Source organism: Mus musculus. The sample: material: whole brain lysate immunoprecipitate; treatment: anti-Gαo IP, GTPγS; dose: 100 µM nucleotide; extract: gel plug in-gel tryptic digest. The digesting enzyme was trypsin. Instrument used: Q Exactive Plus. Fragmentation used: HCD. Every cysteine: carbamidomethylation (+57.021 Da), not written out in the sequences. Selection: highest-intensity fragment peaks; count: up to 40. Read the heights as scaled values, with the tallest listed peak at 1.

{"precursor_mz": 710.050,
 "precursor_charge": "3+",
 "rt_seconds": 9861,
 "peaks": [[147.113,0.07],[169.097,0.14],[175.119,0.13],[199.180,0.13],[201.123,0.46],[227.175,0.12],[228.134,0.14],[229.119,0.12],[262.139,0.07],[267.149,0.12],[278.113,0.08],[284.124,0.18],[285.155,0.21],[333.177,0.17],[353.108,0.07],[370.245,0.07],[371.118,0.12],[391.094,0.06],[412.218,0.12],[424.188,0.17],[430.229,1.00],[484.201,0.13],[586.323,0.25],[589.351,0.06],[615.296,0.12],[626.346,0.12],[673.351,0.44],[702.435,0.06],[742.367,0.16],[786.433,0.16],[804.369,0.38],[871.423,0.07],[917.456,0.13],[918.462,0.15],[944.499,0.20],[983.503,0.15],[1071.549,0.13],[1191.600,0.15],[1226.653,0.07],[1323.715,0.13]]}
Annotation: 147.113 y1 +K; 262.139 y2 +D; 333.177 y3 +A; 430.229 y4 +P; 586.323 y6 +GV; 673.351 y7 +S; 786.433 y8 +L; 944.499 y10 +SA; 285.155 b3 +IGN; 626.346 b6 +ILD; 1071.549 b10; 412.218 y4-H2O; 169.097 int. PA; 199.180 int. IL-CO; 201.123 int. LS; 227.175 int. IL; 228.134 int. NI; 229.119 int. LD; 284.124 int. PAD
Possible identities:
1) IGNILDLCTALSALSGVPADK (confidence 0.99)
Formula: C92H158N24O31S; Share of listed intensity explained: 62%; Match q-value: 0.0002